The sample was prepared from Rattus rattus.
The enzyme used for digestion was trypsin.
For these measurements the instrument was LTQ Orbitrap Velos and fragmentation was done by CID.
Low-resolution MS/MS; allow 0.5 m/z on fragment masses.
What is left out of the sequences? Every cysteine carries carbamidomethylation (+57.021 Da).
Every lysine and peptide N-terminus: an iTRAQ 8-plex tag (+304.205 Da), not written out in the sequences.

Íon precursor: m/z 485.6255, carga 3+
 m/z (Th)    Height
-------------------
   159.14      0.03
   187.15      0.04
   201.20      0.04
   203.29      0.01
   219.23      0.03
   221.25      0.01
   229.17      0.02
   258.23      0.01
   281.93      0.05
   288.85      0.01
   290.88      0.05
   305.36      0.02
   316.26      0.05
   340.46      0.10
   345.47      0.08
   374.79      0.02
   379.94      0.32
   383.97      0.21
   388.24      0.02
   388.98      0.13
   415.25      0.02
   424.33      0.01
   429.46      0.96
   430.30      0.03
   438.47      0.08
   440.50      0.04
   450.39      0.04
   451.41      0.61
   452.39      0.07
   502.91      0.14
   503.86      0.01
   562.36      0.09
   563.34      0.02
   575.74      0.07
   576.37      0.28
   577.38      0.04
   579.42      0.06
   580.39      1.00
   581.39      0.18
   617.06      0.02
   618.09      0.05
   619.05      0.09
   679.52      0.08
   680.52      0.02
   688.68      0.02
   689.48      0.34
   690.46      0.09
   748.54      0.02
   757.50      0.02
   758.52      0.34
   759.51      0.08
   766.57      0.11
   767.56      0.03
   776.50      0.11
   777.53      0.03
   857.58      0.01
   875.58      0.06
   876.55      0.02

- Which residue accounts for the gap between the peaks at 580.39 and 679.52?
  A difference of 99.13 is observed; it matches valine (V), residue mass 99.07.

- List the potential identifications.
  GDVISVEK
Assignment confidence: 0.99

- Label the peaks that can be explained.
  y2++ at 290.88, y3++ at 340.46, b4++ at 345.47, y4-H2O++ at 374.79, b5-H2O++ at 379.94, y4++ at 383.97, b5++ at 388.98, b6-H2O++ at 429.46, b6++ at 438.47, y5++ at 440.50, y1 at 451.41, y1 iso1 at 452.39, b7++ at 502.91, y2-H2O at 562.36, y2-H2O iso1 at 563.34, b3 at 576.37, b3 iso1 at 577.38, y2 at 580.39, y2 iso1 at 581.39, y3 at 679.52, y3 iso1 at 680.52, b4 at 689.48, b4 iso1 at 690.46, b5-H2O at 758.52, b5-H2O iso1 at 759.51, y4 at 766.57, y4 iso1 at 767.56, b5 at 776.50, b5 iso1 at 777.53, b6 at 875.58, b6 iso1 at 876.55

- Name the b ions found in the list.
  b3, b4, b5, b6 and b7.

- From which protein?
  Integrin-linked kinase-associated serine/threonine phosphatase 2C (Ilkap, Q9Z1Z6, Rattus norvegicus), residues 178 to 185.

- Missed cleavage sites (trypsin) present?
  Missed cleavages: none.

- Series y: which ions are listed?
  y1, y2, y3, y4 and y5.